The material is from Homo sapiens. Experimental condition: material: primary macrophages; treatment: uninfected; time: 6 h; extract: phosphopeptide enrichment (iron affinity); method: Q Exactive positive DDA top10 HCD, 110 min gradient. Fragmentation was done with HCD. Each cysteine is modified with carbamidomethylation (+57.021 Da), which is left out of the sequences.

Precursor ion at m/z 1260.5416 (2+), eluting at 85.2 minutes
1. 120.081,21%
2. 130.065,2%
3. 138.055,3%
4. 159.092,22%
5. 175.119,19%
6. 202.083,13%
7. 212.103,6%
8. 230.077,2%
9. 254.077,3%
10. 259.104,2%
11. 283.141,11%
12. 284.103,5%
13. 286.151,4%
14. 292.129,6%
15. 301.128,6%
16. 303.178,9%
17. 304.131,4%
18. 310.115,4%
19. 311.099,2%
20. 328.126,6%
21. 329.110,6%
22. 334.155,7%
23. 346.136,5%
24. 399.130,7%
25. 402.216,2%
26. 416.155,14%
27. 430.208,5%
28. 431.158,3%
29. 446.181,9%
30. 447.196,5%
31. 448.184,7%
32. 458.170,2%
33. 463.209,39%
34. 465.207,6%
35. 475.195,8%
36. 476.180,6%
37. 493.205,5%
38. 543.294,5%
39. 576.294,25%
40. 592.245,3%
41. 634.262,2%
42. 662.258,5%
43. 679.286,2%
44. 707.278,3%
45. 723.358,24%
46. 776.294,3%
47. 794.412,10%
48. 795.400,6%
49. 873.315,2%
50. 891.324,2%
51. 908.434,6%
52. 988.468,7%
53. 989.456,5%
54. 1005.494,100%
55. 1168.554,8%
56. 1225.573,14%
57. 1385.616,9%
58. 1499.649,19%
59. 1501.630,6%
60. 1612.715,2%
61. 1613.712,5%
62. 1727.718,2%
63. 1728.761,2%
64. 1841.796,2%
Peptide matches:
* SNSGFWNDINCGYPNAFICQR	confident, 98%
Modifications: only the fixed ones
Monoisotopic mass: 2519.0747 Da
Matched intensity: 86%
Species: Homo sapiens
Order not fixed by the main ion series: S1-N2, S3-G4, N7-D8
Marked peaks:
1005.49: y8
463.21: y3
576.29: y4
723.36: y5
159.09: Imm-W
120.08: Imm-F
1499.65: y12
175.12: y1
416.16: int. WND
1225.57: y10
202.08: b2
283.14: int. PNA
794.41: y6
1385.62: y11
446.18: y3-17
303.18: y2
1168.55: y9
475.20: b5-18
334.16: int. FW
988.47: y8-17
476.18: b5-17
328.13: b4-18
212.10: int. PN
301.13: int. WN
465.21: a5
329.11: b4-17
908.43: y7
292.13: int. SGF
430.21: int. PNAF
346.14: b4
662.26: b6-17
493.21: b5
543.29: int. PNAFI
1613.71: y13 iso1
286.15: y2-17
776.29: b7-17
1612.72: y13
259.10: int. NSG
679.29: b6
1841.80: y15
230.08: int. ND
891.32: b8-17